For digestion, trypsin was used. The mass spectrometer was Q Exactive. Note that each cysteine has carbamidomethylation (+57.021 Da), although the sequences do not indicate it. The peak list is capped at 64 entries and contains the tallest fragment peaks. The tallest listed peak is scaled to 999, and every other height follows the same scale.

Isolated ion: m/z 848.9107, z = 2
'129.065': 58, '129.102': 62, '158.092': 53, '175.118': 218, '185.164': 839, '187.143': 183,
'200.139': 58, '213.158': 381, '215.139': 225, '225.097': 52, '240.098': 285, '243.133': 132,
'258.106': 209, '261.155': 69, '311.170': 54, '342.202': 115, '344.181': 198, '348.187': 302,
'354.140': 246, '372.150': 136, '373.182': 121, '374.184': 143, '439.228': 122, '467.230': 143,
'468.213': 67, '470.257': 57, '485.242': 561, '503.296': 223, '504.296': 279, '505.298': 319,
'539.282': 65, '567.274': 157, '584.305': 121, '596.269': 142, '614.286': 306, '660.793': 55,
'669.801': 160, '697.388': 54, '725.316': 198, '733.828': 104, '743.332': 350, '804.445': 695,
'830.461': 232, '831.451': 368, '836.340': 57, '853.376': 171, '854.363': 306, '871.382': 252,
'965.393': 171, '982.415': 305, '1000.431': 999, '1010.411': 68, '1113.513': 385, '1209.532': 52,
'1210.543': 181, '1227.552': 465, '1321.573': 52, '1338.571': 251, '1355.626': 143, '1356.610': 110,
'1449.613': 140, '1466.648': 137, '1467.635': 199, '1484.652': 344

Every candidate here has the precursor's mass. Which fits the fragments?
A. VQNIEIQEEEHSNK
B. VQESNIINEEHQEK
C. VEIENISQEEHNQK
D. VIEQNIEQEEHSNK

D - VIEQNIEQEEHSNK. b and y ions matched in the spectrum: 10 for A, 0 for B, 2 for C and 16 for D.

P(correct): 0.99
Fragment assignments: 129.102 (y1-H2O), 185.164 (a2), 213.158 (b2), 215.139 (int IE-CO), 225.097 (int HS), 240.098 (int EQ-H2O), 243.133 (int IE), 258.106 (int EQ), 261.155 (y2), 342.202 (b3), 348.187 (y3), 354.140 (int EHS), 372.150 (int EQN), 467.230 (y4-H2O), 468.213 (y4-NH3), 470.257 (b4), 485.242 (y4), 567.274 (b5-NH3), 584.305 (b5), 596.269 (y5-H2O), 614.286 (y5), 669.801 (y11-NH3++), 697.388 (b6), 725.316 (y6-H2O), 733.828 (y12-H2O++), 743.332 (y6), 853.376 (y7-H2O), 854.363 (y7-NH3), 871.382 (y7), 982.415 (y8-H2O), 1000.431 (y8), 1113.513 (y9), 1209.532 (y10-H2O), 1210.543 (y10-NH3), 1227.552 (y10), 1338.571 (y11-NH3), 1355.626 (y11), 1466.648 (y12-H2O), 1467.635 (y12-NH3), 1484.652 (y12)